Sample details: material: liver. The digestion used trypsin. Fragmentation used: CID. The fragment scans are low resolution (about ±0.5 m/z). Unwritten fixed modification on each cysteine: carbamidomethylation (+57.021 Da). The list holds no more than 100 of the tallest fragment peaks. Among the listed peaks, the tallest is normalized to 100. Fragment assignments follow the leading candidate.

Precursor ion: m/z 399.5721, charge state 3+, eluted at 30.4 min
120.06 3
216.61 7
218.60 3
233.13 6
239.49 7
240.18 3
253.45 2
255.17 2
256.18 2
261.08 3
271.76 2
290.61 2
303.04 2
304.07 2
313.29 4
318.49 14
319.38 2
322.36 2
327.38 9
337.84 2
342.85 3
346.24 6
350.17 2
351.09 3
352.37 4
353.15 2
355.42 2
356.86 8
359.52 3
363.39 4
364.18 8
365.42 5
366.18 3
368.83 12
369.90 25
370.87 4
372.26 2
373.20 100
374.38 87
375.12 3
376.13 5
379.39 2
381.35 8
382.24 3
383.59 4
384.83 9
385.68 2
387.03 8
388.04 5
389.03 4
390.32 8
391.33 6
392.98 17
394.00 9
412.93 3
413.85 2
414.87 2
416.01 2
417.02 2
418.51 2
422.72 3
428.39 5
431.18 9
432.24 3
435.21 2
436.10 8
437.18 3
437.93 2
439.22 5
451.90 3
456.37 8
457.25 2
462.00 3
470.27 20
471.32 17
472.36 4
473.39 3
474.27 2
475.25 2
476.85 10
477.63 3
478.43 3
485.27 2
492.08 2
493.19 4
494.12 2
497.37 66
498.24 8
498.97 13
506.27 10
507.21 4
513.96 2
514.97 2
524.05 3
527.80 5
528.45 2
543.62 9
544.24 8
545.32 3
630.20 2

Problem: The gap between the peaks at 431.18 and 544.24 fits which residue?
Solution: Taking the difference yields 113.06, in agreement with leucine or isoleucine (L/I), residue mass 113.08.

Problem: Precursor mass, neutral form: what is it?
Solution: Multiplying (m/z − 1.00728) by 3 gives a neutral mass of 1195.694 Da.

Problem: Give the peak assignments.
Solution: 120.06: Imm-F, 327.38: b5^2+, 431.18: y3, 432.24: y3 isotope, 506.27: b4, 507.21: b4 isotope, 544.24: y4, 545.32: y4 isotope

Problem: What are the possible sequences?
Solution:
- VRLHFLQRQ, probable, 95%

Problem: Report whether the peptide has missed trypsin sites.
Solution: 2; cleavage was missed after R2 and R8.

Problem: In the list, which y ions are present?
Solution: y3 and y4.

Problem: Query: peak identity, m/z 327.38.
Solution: The signal at m/z 327.38 corresponds to b5^2+, namely the first 5 residues (VRLHF), charge 2+.